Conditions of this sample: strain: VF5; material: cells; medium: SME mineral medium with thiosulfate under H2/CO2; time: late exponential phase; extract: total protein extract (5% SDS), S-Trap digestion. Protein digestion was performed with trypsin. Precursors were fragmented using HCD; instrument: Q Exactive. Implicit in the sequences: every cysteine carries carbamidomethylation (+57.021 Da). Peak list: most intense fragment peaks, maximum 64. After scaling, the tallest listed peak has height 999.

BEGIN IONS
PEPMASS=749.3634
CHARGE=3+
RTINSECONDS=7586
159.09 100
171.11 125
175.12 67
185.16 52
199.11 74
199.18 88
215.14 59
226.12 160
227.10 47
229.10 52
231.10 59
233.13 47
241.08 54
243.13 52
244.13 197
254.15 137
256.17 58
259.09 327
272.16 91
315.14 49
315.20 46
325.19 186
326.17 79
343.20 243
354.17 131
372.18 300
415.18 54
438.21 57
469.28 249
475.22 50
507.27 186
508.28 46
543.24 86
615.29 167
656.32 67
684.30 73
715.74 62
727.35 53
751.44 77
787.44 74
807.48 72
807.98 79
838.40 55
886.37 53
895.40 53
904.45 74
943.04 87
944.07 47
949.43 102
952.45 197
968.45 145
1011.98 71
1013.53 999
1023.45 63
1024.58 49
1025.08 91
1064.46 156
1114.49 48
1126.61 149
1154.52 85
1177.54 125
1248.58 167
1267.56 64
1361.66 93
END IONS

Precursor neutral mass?
From (m/z − 1.00728) × 3 we get 2245.068 Da.

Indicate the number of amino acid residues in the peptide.
19 residues long.

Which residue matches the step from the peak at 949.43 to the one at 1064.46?
The two peaks differ by 115.03; this matches aspartate (D), residue mass 115.03.

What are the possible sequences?
DKVPMWQLAIDSGCHYVAR [0.99]

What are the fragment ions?
- W immonium, 159.09
- y(1), 175.12
- b(2)-H2O, 226.12
- b(2)-NH3, 227.10
- b(2), 244.13
- a(3), 315.20
- b(3)-H2O, 325.19
- b(3)-NH3, 326.17
- b(3), 343.20
- int PMW, 415.18
- y(8)²⁺, 475.22
- int PMWQ, 543.24
- int PMWQL, 656.32
- int PMWQLA, 727.35
- y(14)²⁺, 838.40
- y(8), 949.43
- y(16)²⁺, 952.45
- y(9), 1064.46
- y(10), 1177.54
- y(11), 1248.58
- y(12), 1361.66

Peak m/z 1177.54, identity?
The peak at m/z 1177.54 is the ion y(10), which here means the last 10 residues (IDSGCHYVAR), charge 1+.